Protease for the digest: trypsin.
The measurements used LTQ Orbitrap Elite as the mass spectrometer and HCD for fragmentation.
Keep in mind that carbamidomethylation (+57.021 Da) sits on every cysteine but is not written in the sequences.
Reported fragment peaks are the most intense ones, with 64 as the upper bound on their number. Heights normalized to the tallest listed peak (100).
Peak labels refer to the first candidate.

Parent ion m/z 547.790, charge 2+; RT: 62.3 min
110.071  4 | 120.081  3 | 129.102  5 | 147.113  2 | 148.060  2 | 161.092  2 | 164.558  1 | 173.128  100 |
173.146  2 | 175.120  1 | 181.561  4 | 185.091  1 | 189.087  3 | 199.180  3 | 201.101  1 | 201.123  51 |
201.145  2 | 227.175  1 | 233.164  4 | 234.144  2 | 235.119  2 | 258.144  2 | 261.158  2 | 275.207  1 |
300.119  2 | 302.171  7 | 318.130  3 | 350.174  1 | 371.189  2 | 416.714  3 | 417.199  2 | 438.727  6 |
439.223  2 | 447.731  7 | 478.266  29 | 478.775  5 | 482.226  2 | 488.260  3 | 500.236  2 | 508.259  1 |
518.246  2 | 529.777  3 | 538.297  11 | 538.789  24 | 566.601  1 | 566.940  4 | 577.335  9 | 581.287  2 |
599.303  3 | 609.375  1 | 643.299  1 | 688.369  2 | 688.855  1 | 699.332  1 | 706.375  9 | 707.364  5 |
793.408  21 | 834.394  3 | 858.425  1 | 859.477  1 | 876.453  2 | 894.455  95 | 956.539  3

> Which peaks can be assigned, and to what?
y1 +K 147.113 | y2 +S 234.144 | y4 +PF 478.266 | y5 +V 577.335 | y6 +E 706.375 | y7 +S 793.408 | y8 +T 894.455 | y8++ 447.731 | b2 +TV 201.123 | b3 +T 302.171 | b5 +SE 518.246 | y1-H2O 129.102 | y6-H2O 688.369 | y8-H2O 876.453 | y8-H2O++ 438.727 | y8-NH3++ 439.223 | y9-H2O++ 488.260 | b4-H2O 371.189 | b5-H2O 500.236 | b6-H2O 599.303 | a2 173.128 | precursor-H2O++ 538.789 | int(TS-CO) 161.092 | int(TS) 189.087 | int(TSE-H2O) 300.119 | int(TSE) 318.130 | int(VTSE) 417.199 | imm(F) 120.081

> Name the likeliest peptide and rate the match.
TVTSEVPFSK 0.99

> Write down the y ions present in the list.
y1, y2, y4, y5, y6, y7 and y8.

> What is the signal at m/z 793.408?
The signal at m/z 793.408 is annotated y7: the last 7 residues (SEVPFSK), charge 1+.

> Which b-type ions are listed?
b2, b3 and b5.

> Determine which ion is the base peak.
m/z 173.128: a2, the first 2 residues (TV), charge 1+, minus CO.